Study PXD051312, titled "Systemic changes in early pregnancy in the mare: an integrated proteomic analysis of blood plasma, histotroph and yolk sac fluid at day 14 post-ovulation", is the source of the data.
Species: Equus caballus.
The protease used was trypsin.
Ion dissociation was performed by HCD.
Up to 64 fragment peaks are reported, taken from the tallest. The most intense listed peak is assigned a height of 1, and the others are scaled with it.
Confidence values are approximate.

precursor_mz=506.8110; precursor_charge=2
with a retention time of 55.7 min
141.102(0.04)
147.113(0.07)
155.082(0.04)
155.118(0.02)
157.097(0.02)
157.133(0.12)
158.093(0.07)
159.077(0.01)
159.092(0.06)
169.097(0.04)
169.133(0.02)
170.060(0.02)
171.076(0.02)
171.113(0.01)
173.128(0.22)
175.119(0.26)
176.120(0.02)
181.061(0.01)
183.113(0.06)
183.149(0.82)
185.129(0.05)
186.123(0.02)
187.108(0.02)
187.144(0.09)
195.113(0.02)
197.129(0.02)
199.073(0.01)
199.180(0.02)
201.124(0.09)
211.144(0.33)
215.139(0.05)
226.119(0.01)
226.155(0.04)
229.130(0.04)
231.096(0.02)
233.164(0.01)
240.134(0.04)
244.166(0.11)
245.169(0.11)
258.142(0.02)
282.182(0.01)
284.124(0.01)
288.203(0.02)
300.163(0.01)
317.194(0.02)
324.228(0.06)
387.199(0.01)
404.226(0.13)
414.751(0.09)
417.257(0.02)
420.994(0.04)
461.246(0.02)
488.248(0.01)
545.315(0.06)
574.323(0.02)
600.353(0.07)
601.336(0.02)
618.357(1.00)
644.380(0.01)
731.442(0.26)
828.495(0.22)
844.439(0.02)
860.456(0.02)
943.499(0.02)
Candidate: LAPILTSAAR
How sure: confident
Monoisotopic mass: 1011.6077 Da
Precursor mass error: -0.2 ppm
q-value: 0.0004
Species: Equus caballus
Assigned peaks: 141.102 (internal-AP-28); 157.133 (a2); 158.093 (y1-17); 159.077 (internal-SA); 169.097 (internal-AP); 175.119 (y1); 183.149 (internal-PI-28); 185.129 (b2); 187.144 (internal-LT-28); 197.129 (internal-LT-18); 211.144 (internal-PI); 215.139 (internal-LT); 229.130 (y2-17); 282.182 (b3); 300.163 (y3-17); 317.194 (y3); 324.228 (internal-PIL); 387.199 (y4-17); 404.226 (y4); 414.751 (y8^2+); 488.248 (y5-17); 601.336 (y6-17); 618.357 (y6); 731.442 (y7); 828.495 (y8)